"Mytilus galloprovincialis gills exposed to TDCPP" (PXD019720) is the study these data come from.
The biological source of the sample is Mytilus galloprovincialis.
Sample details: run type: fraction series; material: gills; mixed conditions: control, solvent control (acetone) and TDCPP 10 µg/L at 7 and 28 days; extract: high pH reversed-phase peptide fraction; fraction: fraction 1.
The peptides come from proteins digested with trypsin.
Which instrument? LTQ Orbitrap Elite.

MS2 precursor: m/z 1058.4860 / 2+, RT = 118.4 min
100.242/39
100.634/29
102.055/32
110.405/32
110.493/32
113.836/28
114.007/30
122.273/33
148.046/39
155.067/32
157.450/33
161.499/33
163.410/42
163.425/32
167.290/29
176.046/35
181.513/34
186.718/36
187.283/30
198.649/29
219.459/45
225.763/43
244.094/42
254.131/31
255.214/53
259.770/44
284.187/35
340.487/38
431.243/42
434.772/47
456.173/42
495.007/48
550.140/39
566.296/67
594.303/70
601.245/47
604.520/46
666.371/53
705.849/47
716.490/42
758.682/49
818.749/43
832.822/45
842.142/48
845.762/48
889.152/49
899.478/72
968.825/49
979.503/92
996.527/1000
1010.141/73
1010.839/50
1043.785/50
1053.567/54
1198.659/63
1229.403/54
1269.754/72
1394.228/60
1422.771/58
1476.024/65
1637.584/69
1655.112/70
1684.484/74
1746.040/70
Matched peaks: imm(E) = 102.06; PPHV internal = 431.24; y4 = 566.30; PPHVY internal = 594.30; y7 = 899.48; y8-NH3 = 979.50; y8 = 996.53
Assignment: [Acetyl]-TGENETVTMDPPHVYVER
Match probability: 60%
Neutral mass: 2114.957 Da